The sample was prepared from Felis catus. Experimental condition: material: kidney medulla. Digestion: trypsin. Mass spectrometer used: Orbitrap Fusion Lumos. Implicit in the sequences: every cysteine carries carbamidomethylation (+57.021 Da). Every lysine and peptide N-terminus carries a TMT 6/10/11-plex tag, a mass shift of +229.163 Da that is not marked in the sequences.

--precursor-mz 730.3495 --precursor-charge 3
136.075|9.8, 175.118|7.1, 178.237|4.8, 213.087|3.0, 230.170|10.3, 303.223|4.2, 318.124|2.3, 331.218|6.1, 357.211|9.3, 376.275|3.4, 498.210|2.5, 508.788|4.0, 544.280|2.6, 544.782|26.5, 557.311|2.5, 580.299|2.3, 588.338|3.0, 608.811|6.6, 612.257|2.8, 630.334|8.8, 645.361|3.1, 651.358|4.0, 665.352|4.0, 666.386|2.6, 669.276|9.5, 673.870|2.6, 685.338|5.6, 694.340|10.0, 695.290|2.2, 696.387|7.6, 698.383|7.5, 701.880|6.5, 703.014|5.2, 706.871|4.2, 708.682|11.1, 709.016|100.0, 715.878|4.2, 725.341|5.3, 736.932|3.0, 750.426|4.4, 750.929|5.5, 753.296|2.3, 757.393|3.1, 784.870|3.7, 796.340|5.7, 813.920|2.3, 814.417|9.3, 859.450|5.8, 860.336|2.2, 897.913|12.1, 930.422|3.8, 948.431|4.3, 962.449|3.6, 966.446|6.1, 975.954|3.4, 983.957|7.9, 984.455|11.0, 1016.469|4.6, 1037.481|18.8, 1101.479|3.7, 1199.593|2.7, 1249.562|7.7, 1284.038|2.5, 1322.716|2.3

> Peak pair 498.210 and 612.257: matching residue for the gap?
gap=114.047; residue=asparagine (N); residue mass=114.043

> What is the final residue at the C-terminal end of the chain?
Arginine, R.

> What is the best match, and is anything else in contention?
TPERYPDAGLTM[+15.9949]NYCR
Match confidence: very high

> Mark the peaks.
136.075: Y immonium; 175.118: y(1)+; 230.170: whole tag; 303.223: a(1)+; 318.124: y(2)-NH3+; 331.218: b(1)+; 357.211: b(4)++; 498.210: y(3)+; 544.782: b(7)++; 557.311: b(3)+; 580.299: b(8)++; 608.811: b(9)++; 612.257: y(4)+; 665.352: b(10)++; 695.290: y(5)-CH4SO+; 696.387: b(4)-NH3+; 706.871: b(11)-H2O++; 709.016: prec-CH4SO+++; 715.878: b(11)++; 796.340: y(6)-CH4SO+; 859.450: b(5)-NH3+; 860.336: y(6)+; 966.446: y(8)-CH4SO+; 1037.481: y(9)-CH4SO+; 1101.479: y(9)+; 1199.593: b(9)-NH3+; 1249.562: y(11)-CH4SO+

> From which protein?
Plasminogen (PLG, A0ABI7ZLQ3), residues 414 to 429.

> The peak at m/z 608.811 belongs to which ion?
The peak at m/z 608.811 is the ion b(9)++, which here means the first 9 residues (TPERYPDAG), charge 2+.

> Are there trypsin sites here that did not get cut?
Missed cleavages: 1; C-terminal to R4.